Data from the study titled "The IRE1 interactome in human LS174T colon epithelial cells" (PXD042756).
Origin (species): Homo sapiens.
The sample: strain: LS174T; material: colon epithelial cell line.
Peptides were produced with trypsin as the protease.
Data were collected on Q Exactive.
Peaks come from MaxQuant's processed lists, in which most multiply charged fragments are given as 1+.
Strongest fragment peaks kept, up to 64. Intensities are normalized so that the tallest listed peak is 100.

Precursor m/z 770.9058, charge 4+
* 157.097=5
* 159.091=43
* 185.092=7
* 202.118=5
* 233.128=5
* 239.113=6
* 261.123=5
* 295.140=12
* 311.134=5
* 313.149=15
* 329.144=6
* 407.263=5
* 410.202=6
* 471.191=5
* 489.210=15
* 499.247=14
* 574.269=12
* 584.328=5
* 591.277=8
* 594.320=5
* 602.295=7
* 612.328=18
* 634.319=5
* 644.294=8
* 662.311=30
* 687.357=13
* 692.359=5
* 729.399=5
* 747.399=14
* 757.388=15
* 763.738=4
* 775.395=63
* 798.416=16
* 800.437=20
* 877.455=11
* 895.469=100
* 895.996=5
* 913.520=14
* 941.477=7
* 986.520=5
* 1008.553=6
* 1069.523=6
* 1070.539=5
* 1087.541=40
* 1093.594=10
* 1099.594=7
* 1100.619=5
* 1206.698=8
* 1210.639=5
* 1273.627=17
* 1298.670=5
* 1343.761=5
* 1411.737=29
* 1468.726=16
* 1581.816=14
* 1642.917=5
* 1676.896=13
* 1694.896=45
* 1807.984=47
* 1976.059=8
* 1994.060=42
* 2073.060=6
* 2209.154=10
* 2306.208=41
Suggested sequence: YPSGSVALPSQWLLIGHHELPPVLHTTM (very high, 98%)
Molecular formula: C143H218N36O38S
Precursor mass error: -0.4 ppm
Intensity explained: 77%
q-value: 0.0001
Taxon: Homo sapiens
Order taken from the database: Y1-P2, S3-V6, S10-Q11, G16-E19, P22-V23, H25-M28
Ion assignments: 157.097 is internal PS-CO, 159.091 is imm W, 185.092 is internal PS, 233.128 is a2, 239.113 is internal HT, 261.123 is b2, 295.140 is internal PSQ-H2O, 313.149 is internal PSQ, 329.144 is internal PSGS, 407.263 is internal LPPV, 489.210 is y4, 499.247 is internal PSGSVA, 591.277 is b6, 602.295 is y5, 634.319 is a7, 662.311 is b7, 747.399 is a8, 757.388 is b8-H2O, 775.395 is b8, 798.416 is y7, 877.455 is y8-H2O, 895.469 is y8, 941.477 is b10-H2O, 1008.553 is y9, 1069.523 is b11-H2O, 1087.541 is b11, 1273.627 is b12, 1468.726 is y13, 1581.816 is y14, 1676.896 is y15-H2O, 1694.896 is y15, 1807.984 is y16, 1976.059 is y17-H2O, 1994.060 is y17, 2073.060 is b19, 2209.154 is y19, 2306.208 is y20